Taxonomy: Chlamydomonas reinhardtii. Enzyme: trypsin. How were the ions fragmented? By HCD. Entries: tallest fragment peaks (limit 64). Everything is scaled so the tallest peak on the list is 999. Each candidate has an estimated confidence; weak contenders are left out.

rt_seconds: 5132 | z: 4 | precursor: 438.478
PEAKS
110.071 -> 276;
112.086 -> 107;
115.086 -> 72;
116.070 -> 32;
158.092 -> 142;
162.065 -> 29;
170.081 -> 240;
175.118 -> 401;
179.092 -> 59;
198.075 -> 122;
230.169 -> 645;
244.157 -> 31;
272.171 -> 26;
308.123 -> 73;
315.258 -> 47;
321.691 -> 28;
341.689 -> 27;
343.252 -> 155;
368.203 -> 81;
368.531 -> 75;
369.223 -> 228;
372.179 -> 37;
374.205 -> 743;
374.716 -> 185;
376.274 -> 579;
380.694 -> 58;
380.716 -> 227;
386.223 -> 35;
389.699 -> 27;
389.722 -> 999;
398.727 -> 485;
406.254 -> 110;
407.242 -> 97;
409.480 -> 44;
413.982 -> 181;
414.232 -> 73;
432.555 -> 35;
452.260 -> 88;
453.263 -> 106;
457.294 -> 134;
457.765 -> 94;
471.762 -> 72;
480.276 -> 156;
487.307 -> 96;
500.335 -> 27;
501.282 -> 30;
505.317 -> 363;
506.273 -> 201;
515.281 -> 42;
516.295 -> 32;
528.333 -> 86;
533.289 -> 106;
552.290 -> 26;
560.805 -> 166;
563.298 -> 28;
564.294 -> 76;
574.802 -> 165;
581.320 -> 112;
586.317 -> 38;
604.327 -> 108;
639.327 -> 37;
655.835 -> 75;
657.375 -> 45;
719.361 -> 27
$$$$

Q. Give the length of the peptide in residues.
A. A total of 10 residues.

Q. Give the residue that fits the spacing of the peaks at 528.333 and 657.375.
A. The interval measures 129.042 and matches glutamate (E), residue mass 129.043.

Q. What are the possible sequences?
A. [+229.1629]-LNAERES[+79.9663]HEK[+229.1629]
P(correct): 0.99

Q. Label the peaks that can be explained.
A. 376.274 -> y1 +K[+229.1629]; 505.317 -> y2 +E; 321.691 -> y3++ +H; 343.252 -> b1 +[+229.1629]-L; 457.294 -> b2 +N; 528.333 -> b3 +A; 657.375 -> b4 +E; 407.242 -> b5++ +R; 471.762 -> b6++ +E; 487.307 -> y2-H2O; 244.157 -> y2-H2O++; 563.298 -> y7-H3PO4++; 655.835 -> y9-H3PO4++; 398.727 -> b5-NH3++; 506.273 -> b7-H3PO4++; 574.802 -> b8-H3PO4++; 639.327 -> b9-H3PO4++; 315.258 -> a1; 500.335 -> a3; 413.982 -> parent-H3PO4++++; 110.071 -> immonium H; 112.086 -> immonium R-NH3; 230.169 -> intact tag; 414.232 -> parent-H3PO4++++ M+1

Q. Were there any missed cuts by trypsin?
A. Yes: after R5 (1 in all).